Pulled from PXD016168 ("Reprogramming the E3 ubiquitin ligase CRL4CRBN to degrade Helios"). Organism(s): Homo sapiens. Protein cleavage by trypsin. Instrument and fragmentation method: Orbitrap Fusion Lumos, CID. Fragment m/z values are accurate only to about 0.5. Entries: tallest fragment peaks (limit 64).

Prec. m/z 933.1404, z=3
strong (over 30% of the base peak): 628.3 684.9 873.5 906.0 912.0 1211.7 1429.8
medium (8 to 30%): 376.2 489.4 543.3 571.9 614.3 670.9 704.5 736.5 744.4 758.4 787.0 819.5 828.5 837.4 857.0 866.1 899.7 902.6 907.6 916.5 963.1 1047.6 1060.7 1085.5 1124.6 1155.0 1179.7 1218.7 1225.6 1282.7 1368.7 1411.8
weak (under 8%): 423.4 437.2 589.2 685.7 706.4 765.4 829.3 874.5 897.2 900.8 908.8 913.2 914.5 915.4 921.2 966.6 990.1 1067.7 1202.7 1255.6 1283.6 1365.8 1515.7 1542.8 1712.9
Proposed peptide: (+229.16)-C(+57.02)AQFHPDGLIFGTGTM(+15.99)DSQIK(+229.16) - 99%
Calculated monoisotopic mass: 2796.3981 Da
Precursor error: +0.5 ppm
Share of listed intensity explained: 67%
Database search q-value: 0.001
Source protein: Pre-mRNA-processing factor 19 (PRPF19, Q9UMS4)
Residues: 355-375
Residues whose order the peaks leave open: C1-Q3, S18-Q19
Peak identities: y1 +K(+229.16) = 376.2; y2 +I = 489.4; y4 +SQ = 704.5; y5 +D = 819.5; y6 +M(+15.99) = 966.6; y7 +T = 1067.7; y8 +G = 1124.6; y9 +T = 1225.6; y10 +G = 1282.7; y11 +F = 1429.8; y12 +I = 1542.8; y15++ +DGL = 914.5; y16++ +P = 963.1; b3 +(+229.16)-C(+57.02)AQ = 589.2; b4 +F = 736.5; b5 +H = 873.5; b5++ = 437.2; b7 +PD = 1085.5; b7++ = 543.3; b8++ +G = 571.9; b9 +L = 1255.6; b9++ = 628.3; b10 +I = 1368.7; b10++ = 684.9; b11 +F = 1515.7; b11++ = 758.4; b12++ +G = 787.0; b13++ +T = 837.4; b14++ +G = 866.1; b15++ +T = 916.5; b16++ +M(+15.99) = 990.1; b17++ +D = 1047.6; b19++ +SQ = 1155.0; b20++ +I = 1211.7; y11-H2O++ = 706.4; b15-H2O++ = 907.6; b20-H2O++ = 1202.7; y13++ or b13-H2O++ = 828.5; y14++ or b14-H2O++ = 857.0; b5 isotope = 874.5; y10 isotope = 1283.6